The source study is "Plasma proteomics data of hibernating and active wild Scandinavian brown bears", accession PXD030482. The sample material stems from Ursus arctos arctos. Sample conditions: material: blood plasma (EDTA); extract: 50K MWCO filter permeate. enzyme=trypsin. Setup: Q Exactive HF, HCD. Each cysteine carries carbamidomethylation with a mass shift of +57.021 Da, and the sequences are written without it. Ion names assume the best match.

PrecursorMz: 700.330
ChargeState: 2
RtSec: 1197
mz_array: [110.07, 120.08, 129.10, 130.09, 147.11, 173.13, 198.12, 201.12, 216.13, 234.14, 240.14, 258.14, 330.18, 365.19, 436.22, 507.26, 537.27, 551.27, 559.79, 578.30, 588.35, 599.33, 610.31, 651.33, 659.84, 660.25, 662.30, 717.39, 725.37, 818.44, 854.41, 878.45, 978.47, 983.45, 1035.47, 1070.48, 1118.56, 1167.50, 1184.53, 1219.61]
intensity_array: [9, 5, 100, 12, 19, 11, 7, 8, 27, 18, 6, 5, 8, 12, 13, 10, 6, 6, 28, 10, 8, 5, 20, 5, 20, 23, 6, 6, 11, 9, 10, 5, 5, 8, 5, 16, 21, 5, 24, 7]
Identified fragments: {"147.11": "y1 +K", "234.14": "y2 +S", "365.19": "y3 +M", "436.22": "y4 +A", "507.26": "y5 +A", "578.30": "y6 +A", "725.37": "y7 +F", "854.41": "y8 +E", "983.45": "y9 +E", "1070.48": "y10 +S", "1184.53": "y11 +N", "216.13": "b2 +SK", "330.18": "b3 +N", "1035.47": "b10", "129.10": "y1-H2O", "130.09": "y1-NH3", "1167.50": "y11-NH3", "198.12": "b2-H2O", "120.08": "imm F"}
Candidate sequences:
1) SKNSEEFAAAMSK | 99%
Modified residues: none
Elemental formula: C58H94N16O22S
Calculated mass: 1398.6449 Da
Intensity explained: 60%
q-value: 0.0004
Order not shown by the fragments: S1-K2